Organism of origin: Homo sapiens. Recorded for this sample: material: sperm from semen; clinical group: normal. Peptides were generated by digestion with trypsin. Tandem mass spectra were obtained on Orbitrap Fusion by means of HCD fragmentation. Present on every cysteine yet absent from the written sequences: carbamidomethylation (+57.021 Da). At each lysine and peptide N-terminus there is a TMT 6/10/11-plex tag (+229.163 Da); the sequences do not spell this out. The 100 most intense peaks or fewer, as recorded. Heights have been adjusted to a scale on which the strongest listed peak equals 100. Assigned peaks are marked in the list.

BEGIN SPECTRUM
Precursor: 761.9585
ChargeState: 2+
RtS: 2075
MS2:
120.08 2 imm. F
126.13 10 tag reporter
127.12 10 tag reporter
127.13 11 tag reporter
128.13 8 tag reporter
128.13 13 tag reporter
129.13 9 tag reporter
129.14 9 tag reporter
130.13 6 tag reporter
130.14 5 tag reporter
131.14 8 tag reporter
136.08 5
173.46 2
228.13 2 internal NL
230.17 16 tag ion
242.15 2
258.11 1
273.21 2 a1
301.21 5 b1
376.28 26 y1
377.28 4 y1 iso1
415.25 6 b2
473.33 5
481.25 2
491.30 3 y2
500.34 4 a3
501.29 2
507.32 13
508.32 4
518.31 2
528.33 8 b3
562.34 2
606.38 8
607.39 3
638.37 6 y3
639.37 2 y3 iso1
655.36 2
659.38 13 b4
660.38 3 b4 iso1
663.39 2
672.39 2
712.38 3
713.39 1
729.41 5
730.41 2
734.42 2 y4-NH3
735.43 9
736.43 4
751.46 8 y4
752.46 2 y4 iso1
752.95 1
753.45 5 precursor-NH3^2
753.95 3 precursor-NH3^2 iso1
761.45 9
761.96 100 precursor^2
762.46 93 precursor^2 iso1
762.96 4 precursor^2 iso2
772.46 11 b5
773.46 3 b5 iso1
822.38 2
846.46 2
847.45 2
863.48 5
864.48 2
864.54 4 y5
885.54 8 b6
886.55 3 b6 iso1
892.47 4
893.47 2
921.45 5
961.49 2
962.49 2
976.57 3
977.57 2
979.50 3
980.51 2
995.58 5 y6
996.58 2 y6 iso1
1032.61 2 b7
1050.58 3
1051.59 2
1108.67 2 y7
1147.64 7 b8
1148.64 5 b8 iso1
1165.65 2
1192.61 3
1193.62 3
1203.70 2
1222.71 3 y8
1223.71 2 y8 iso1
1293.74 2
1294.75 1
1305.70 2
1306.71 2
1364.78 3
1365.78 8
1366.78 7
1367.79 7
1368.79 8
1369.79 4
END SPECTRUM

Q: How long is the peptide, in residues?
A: Residue count: 9.

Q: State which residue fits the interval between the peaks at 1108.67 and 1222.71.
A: The peaks are 114.04 apart, matching asparagine (N) with residue mass 114.04.

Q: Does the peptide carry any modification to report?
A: No modifications to list.

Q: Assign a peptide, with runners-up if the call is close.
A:
* ANLMILFDK (99%)

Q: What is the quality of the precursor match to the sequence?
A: The m/z should be 761.9570 in theory, so the error is +2.0 ppm.

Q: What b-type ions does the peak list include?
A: b1, b2, b3, b4, b5, b6, b7 and b8.

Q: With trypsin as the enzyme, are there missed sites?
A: No, none.